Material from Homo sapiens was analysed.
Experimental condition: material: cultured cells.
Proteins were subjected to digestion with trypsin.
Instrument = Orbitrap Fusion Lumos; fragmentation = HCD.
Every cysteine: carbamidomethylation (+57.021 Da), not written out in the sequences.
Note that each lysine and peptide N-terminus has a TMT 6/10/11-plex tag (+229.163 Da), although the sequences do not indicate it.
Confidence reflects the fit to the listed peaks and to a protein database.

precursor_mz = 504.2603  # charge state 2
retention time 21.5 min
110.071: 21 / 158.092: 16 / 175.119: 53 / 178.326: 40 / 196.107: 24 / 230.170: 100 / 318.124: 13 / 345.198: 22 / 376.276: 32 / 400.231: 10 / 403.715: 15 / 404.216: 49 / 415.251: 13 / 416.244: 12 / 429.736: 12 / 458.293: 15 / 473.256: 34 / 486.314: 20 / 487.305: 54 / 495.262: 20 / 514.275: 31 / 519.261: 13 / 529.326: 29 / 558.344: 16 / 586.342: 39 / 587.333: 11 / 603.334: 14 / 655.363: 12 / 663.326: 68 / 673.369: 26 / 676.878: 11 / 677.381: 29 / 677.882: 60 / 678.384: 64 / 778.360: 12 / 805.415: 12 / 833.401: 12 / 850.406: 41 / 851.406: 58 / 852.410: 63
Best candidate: DAGLSCR
Reliability: 0.95
Also possible: none in contention
Modified residues: only the fixed ones; Elemental formula: C37[13C]4H71N12[15N]O14S; Calculated monoisotopic mass: 1006.5069 Da; Share of listed intensity explained: 36%; Bond coverage: 5 of 6; From protein: DNA polymerase epsilon catalytic subunit A (POLE, Q07864); Location: 1071-1077; Precursor neutral mass: 1006.506 Da
Peaks accounted for:
110.071: 21 ? / 158.092: 16 y1-NH3+ / 175.119: 53 y1+ / 178.326: 40 ? / 196.107: 24 ? / 230.170: 100 whole tag / 318.124: 13 y2-NH3+ / 345.198: 22 b1+ / 376.276: 32 ? / 400.231: 10 ? / 403.715: 15 ? / 404.216: 49 ? / 415.251: 13 ? / 416.244: 12 ? / 429.736: 12 ? / 458.293: 15 ? / 473.256: 34 b3+ / 486.314: 20 ? / 487.305: 54 ? / 495.262: 20 precursor-H2O++ / 514.275: 31 ? / 519.261: 13 ? / 529.326: 29 ? / 558.344: 16 a4+ / 586.342: 39 b4+ / 587.333: 11 ? / 603.334: 14 ? / 655.363: 12 b5-H2O+ / 663.326: 68 y6+ / 673.369: 26 b5+ / 676.878: 11 ? / 677.381: 29 ? / 677.882: 60 ? / 678.384: 64 ? / 778.360: 12 ? / 805.415: 12 ? / 833.401: 12 b6+ / 850.406: 41 ? / 851.406: 58 ? / 852.410: 63 ?